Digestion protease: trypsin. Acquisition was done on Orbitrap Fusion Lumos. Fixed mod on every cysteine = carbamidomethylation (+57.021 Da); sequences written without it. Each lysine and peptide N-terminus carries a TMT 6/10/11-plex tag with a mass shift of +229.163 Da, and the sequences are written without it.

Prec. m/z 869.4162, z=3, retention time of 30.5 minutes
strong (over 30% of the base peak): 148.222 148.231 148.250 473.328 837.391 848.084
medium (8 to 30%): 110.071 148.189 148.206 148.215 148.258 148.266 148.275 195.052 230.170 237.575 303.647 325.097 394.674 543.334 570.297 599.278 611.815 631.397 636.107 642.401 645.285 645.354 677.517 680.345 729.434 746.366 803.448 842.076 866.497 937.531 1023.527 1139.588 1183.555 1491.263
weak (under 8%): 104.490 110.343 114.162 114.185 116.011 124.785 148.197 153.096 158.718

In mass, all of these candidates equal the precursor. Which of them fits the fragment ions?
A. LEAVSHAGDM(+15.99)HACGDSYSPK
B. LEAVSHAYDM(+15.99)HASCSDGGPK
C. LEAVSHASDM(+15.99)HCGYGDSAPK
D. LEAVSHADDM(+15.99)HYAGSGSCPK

LEAVSHASDM(+15.99)HCGYGDSAPK, choice C. Matches (b and y ions) = 6 for A, 6 for B, 12 for C and 6 for D.

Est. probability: 0.99
Peak assignments: 848.08 [parent-CH4SO³⁺]; 473.33 [y2]; 642.40 [b4]; 570.30 [b9²⁺]; 1023.53 [y8]; 230.17 [cleaved tag]; 1139.59 [b9]; 631.40 [y4]; 729.43 [b5]; 543.33 [b3]; 803.45 [y6]; 937.53 [b7]; 110.07 [Imm-H]; 1183.56 [y9]; 866.50 [b6]